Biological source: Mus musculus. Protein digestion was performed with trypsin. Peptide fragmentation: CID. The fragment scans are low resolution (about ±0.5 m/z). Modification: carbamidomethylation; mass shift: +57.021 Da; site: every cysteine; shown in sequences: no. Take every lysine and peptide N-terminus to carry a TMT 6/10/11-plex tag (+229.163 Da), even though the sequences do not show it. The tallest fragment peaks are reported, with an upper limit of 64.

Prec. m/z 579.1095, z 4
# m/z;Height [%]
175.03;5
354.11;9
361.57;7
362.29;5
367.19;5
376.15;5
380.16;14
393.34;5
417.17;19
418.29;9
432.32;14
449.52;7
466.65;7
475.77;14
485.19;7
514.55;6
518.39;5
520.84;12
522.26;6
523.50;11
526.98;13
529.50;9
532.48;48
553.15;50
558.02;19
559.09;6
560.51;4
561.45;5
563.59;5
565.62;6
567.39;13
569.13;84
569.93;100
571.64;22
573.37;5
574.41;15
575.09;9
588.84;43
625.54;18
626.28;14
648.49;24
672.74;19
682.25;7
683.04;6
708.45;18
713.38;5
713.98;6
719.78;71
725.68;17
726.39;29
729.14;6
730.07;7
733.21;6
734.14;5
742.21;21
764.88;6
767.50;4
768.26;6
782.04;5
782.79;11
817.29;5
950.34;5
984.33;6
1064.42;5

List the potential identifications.
#1 RYNSLSILPAALGKPVR [99%]

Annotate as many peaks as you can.
mz,ion
175.03,y1
380.16,y9³⁺
393.34,y5²⁺
432.32,b5²⁺
475.77,b6²⁺
520.84,y8²⁺
532.48,b7²⁺
569.13,y9²⁺
588.84,b8²⁺
626.28,y10²⁺
648.49,b14³⁺
672.74,b10²⁺
708.45,b11²⁺
726.39,y12²⁺
764.88,b12²⁺
767.50,y5-H2O
782.79,y13²⁺
950.34,b6